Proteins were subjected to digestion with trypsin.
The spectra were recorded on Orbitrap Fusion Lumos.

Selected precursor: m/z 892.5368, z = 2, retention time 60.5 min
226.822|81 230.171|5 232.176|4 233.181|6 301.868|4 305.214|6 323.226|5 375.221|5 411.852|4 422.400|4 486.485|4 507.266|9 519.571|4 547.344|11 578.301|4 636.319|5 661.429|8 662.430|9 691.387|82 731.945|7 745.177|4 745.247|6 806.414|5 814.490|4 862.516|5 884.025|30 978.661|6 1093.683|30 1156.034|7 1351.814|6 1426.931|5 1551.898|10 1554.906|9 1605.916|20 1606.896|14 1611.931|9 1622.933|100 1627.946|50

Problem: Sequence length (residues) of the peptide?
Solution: Residues: 10.

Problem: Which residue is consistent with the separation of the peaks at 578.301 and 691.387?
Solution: A gap of 113.086 fits leucine or isoleucine (L/I), residue mass 113.084.

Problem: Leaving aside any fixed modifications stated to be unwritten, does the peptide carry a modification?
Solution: Yes, this peptide has a TMTpro tag on the N-terminus and a TMTpro tag on K2.

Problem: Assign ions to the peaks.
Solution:
tag ion: 305.214
y(4): 507.266
y(5): 578.301
y(6): 691.387
b(8) 2+: 731.945
y(7): 806.414
precursor-NH3 2+: 884.025
b(3): 978.661
b(4): 1093.683

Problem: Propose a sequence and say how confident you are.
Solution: (tmtpro)-QK(tmtpro)IDLAGQFR, 99%

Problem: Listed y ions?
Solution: y4, y5, y6 and y7.